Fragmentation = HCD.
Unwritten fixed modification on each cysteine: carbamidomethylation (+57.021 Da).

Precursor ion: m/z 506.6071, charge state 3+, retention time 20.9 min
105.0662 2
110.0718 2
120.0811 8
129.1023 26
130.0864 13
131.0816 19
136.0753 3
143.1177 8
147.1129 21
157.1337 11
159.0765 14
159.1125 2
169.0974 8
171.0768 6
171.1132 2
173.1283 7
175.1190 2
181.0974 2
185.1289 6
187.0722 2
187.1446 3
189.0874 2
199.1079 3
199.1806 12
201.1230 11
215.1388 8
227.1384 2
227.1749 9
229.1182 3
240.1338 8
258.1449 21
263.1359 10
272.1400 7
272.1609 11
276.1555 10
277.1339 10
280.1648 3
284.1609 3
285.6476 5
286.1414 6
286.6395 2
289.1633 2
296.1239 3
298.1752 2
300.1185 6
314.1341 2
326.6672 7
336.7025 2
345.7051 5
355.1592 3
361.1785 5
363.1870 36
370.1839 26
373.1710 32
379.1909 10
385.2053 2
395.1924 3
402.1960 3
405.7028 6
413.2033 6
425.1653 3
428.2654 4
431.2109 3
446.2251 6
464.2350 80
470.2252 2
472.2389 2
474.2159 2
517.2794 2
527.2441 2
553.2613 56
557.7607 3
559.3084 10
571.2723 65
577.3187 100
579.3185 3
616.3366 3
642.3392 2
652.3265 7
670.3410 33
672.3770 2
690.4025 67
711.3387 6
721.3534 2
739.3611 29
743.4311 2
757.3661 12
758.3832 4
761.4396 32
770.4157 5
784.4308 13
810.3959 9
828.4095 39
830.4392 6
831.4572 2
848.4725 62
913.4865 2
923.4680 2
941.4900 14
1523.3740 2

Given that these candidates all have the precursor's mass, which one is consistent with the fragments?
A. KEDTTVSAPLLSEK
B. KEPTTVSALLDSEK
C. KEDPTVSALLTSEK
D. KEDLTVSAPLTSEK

C

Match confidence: high
Fragment annotation: y_1-H2O at 129.1023; y_1-NH3 at 130.0864; int SA-CO at 131.0816; y_1 at 147.1129; int AL-CO at 157.1337; int SA at 159.0765; int TS-H2O at 171.0768; int PT-CO at 171.1132; int TV-CO at 173.1283; int PT-H2O at 181.0974; int AL at 185.1289; int LT-CO at 187.1446; int TS at 189.0874; int PT at 199.1079; int LL-CO at 199.1806; int TV at 201.1230; int LT at 215.1388; int LL at 227.1749; b_2-H2O at 240.1338; b_2 at 258.1449; int SAL at 272.1609; y_2 at 276.1555; b_5-H2O^2 at 277.1339; int PTV-H2O at 280.1648; b_5^2 at 286.1414; y_5^2 at 289.1633; int DPT-H2O at 296.1239; int PTV at 298.1752; int DPT at 314.1341; b_6-H2O^2 at 326.6672; y_6-H2O^2 at 336.7025; y_6^2 at 345.7051; b_3-H2O at 355.1592; y_3 at 363.1870; b_7-H2O^2 at 370.1839; b_3 at 373.1710; b_7^2 at 379.1909; int PTVS at 385.2053; b_8-H2O^2 at 405.7028; int DPTV at 413.2033; int LTSE at 431.2109; y_4-H2O at 446.2251; y_4 at 464.2350; b_4 at 470.2252; b_5-H2O at 553.2613; y_5-H2O at 559.3084; b_5 at 571.2723; y_5 at 577.3187; b_6-H2O at 652.3265; b_6 at 670.3410; y_6 at 690.4025; b_7-H2O at 739.3611; y_7-H2O at 743.4311; b_7 at 757.3661; y_7 at 761.4396; b_8-H2O at 810.3959; b_8 at 828.4095; y_8 at 848.4725; b_9 at 941.4900